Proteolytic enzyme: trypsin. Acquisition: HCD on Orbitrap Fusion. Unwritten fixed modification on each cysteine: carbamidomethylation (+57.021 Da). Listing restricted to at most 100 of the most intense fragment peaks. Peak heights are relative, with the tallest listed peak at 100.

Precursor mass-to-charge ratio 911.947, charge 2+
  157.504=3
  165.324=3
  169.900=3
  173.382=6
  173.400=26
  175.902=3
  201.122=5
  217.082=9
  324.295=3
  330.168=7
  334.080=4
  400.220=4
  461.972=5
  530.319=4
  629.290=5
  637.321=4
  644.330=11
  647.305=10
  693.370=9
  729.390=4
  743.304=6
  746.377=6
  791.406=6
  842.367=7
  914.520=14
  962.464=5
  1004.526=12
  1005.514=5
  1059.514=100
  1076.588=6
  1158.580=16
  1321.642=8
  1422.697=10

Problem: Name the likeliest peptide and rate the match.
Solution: SQ[+0.9840]IATYVPGNFPDN[+0.9840]VAK
Confidence: 98%

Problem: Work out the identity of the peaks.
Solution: 201.122 -> y2-NH3, 217.082 -> b2, 330.168 -> b3, 644.330 -> y6, 647.305 -> b6-H2O, 746.377 -> b7-H2O, 791.406 -> y7, 962.464 -> y9, 1059.514 -> y10, 1158.580 -> y11, 1321.642 -> y12, 1422.697 -> y13

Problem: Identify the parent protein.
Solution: Bacterial extracellular solute-binding protein (FEAC_02050, A0A0D8FX36), residues 145 to 161.

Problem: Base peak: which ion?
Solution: At m/z 1059.514 the ion is y10, which denotes the last 10 residues (PGNFPDNVAK), charge 1+.

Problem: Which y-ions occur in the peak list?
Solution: y6, y7, y9, y10, y11, y12 and y13.

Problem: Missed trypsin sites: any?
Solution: No.